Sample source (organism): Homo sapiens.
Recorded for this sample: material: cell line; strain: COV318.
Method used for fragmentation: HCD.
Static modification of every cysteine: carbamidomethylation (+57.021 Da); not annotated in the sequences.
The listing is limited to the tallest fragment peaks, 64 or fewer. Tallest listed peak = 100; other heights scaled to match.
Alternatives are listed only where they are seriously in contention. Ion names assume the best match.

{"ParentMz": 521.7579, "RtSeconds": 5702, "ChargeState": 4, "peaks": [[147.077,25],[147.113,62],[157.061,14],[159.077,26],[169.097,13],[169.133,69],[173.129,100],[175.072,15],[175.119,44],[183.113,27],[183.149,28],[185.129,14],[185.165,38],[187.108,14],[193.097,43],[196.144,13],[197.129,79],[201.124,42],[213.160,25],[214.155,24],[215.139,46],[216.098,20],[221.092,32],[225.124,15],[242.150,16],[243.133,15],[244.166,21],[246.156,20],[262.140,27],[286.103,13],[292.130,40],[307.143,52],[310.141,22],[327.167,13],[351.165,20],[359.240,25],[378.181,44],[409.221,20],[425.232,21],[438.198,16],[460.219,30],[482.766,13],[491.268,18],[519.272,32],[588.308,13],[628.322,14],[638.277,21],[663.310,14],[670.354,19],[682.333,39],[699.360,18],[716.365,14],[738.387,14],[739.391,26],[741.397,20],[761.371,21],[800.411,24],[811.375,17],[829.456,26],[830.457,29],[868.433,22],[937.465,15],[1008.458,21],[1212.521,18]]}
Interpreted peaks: y1 = 147.113, y2 = 307.143, y3 = 378.181, y4 = 491.268, y5 = 628.322, y6 = 699.360, y7 = 800.411, y8 = 937.465, y10 = 1212.521, y11²⁺ = 663.310, y13²⁺ = 761.371, b2 = 201.124, y6-NH3 = 682.333, b2-H2O = 183.113, b8-H2O = 741.397, a2 = 173.129, a3 = 244.166, internal SAG = 216.098, internal AGY = 292.130
Assignment: ISAGYAPVLDCHTAHIACK (secure, 99%)
Modified residues: only the fixed ones | Elemental formula: C90H142N26O27S2 | Calculated monoisotopic mass: 2082.9979 Da | Mass error: +2.2 ppm | Source protein: Elongation factor 1-alpha 1 (EEF1A1, P68104) | Organism: Homo sapiens | Observed mass: 2083.002 Da | Residues whose order the peaks leave open: I1-S2, A3-A6, P7-V8, D10-C11